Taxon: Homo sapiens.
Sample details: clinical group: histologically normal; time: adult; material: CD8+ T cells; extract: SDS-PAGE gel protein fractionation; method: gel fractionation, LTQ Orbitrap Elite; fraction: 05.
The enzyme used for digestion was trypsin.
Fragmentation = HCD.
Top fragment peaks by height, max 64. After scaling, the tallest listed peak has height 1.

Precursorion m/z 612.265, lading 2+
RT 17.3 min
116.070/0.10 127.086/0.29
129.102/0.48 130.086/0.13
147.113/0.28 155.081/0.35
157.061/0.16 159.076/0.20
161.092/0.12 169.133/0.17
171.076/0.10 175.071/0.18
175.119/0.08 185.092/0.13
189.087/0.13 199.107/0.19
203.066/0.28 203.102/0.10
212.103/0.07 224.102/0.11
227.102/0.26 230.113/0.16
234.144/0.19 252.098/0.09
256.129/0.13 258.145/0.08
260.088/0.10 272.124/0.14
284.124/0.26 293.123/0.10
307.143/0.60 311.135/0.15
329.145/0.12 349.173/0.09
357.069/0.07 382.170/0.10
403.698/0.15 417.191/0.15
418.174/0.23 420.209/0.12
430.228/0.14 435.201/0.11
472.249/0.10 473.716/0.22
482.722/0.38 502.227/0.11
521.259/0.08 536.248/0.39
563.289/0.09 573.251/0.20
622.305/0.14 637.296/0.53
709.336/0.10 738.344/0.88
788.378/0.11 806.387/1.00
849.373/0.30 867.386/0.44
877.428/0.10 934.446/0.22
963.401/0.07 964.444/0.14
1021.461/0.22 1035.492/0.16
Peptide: SDGPETTTQC(cam)K
How sure: near certain
Modifications: carbamidomethylation on C10
Molecular formula: C47H78N14O22S
Matched intensity: 60%
Organism: Homo sapiens
Residues whose order the peaks leave open: S1-D2
Interpreted peaks: 147.113 [y1], 307.143 [y2], 435.201 [y3], 536.248 [y4], 637.296 [y5], 738.344 [y6], 867.386 [y7], 964.444 [y8], 482.722 [y8^2], 1021.461 [y9], 203.066 [b2], 260.088 [b3], 129.102 [y1-H2O], 130.086 [y1-NH3], 417.191 [y3-H2O], 418.174 [y3-NH3], 849.373 [y7-H2O], 473.716 [y8-H2O^2], 502.227 [y9-H2O^2], 175.071 [a2], 127.086 [int(GP-CO)], 155.081 [int(GP)], 185.092 [int(TT-H2O)], 199.107 [int(PE-CO)], 203.102 [int(TT)], 212.103 [int(TQ-H2O)], 227.102 [int(PE)], 230.113 [int(TQ)], 284.124 [int(GPE)]